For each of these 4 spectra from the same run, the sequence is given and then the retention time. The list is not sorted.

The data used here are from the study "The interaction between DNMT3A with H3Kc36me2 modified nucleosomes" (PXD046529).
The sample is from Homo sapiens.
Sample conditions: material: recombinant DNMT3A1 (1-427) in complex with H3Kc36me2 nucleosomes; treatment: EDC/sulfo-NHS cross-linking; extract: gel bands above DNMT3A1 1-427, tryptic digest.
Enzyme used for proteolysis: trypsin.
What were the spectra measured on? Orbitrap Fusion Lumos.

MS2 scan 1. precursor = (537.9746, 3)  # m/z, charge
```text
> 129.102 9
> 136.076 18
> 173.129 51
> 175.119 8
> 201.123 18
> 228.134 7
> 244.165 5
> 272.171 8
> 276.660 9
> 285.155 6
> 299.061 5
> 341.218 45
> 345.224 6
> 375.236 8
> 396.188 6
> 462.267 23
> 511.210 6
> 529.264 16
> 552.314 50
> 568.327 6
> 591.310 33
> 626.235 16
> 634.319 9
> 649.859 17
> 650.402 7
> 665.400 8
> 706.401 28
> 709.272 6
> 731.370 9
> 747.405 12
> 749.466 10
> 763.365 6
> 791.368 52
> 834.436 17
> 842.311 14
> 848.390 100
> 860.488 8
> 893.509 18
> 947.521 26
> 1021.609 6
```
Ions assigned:
244.165 → y2 +PK
341.218 → y3 +P
228.134 → y4²⁺ +N
552.314 → y5 +P
276.660 → y5²⁺
665.400 → y6 +L
893.509 → y8 +DL
1021.609 → y9 +K
568.327 → y10²⁺ +N
649.859 → y11²⁺ +Y
706.401 → y12²⁺ +I
201.123 → b2 +SL
591.310 → b5 +IYN
834.436 → b7 +KD
947.521 → b8 +L
129.102 → y1-H2O
173.129 → a2
136.076 → imm. Y
Best hit: SLIYNKDLLPNPPK
Posterior probability: 0.99
Eluted at 74.4 min

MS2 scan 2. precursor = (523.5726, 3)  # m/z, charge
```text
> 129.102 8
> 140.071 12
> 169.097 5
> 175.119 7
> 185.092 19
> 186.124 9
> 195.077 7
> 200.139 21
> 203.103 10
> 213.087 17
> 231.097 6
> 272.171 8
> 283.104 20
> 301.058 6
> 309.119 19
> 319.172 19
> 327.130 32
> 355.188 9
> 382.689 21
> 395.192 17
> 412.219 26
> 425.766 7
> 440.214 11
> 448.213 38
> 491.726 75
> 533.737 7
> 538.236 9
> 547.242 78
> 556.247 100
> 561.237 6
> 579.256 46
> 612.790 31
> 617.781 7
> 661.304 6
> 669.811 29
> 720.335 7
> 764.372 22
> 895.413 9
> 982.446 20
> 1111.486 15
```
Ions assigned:
175.119 → y1 +R
319.172 → y3 +GS
448.213 → y4 +E
579.256 → y5 +M
764.372 → y6 +K[Carbamidomethyl]
382.689 → y6²⁺
895.413 → y7 +M
982.446 → y8 +S
491.726 → y8²⁺
1111.486 → y9 +E
556.247 → y9²⁺
612.790 → y10²⁺ +I
669.811 → y11²⁺ +N
720.335 → y12²⁺ +T
231.097 → b2 +ET
547.242 → y9-H2O²⁺
661.304 → y11-NH3²⁺
213.087 → b2-H2O
327.130 → b3-H2O
440.214 → b4-H2O
203.103 → a2
Best hit: ETNIESMK[Carbamidomethyl]MEGSR
Posterior probability: 0.90
Eluted at 49.3 min

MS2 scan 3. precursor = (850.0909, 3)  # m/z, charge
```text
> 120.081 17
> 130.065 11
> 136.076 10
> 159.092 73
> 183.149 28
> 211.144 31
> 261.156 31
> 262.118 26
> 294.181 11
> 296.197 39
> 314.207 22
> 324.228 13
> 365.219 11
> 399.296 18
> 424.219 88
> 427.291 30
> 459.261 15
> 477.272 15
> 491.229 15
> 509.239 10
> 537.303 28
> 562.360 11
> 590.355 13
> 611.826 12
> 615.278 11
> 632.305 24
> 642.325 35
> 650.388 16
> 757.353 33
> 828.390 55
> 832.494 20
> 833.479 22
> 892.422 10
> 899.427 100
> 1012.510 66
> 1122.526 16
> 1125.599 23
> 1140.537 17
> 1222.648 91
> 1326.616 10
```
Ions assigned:
294.181 → y2 +FK
365.219 → y3 +A
642.325 → y6 +GGY
757.353 → y7 +D
828.390 → y8 +A
899.427 → y9 +A
1012.510 → y10 +I
1125.599 → y11 +L
1222.648 → y12 +P
611.826 → y12²⁺
262.118 → b2 +FN
632.305 → b5 +LQE
892.422 → b7 +PY
1140.537 → b9 +FT
1326.616 → b10 +W
615.278 → b5-NH3
1122.526 → b9-H2O
183.149 → int(PL-CO)
211.144 → int(PL)
324.228 → int(PLI)
509.239 → int(PYFT)
120.081 → imm. F
136.076 → imm. Y
159.092 → imm. W
Best hit: FNLQEPYFTWPLIAADGGYAFK
Posterior probability: 0.99
Eluted at 133.2 min

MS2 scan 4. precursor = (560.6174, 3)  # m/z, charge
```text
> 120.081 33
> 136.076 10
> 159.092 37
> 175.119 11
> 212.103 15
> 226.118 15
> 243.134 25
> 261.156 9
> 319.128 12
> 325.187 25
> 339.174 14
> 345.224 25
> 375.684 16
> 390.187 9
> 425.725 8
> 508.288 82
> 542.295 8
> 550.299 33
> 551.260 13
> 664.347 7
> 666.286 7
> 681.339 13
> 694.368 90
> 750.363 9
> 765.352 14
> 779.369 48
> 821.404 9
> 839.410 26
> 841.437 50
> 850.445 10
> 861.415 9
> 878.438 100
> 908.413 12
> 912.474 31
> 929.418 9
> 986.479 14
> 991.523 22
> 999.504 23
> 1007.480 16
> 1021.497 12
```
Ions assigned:
175.119 → y1 +R
345.224 → y3 +AV
508.288 → y4 +Y
694.368 → y5 +W
841.437 → y6 +F
912.474 → y7 +A
999.504 → y8 +S
212.103 → b2 +PN
325.187 → b3 +I
550.299 → b5 +PQ
681.339 → b6 +M
839.410 → b8 +SA
986.479 → b9 +F
339.174 → y5-NH3²⁺
750.363 → b7-H2O
821.404 → b8-H2O
226.118 → int(PQ)
120.081 → imm. F
136.076 → imm. Y
159.092 → imm. W
Best hit: PNIPQMSAFWYAVR
Posterior probability: 0.99
Eluted at 107.4 min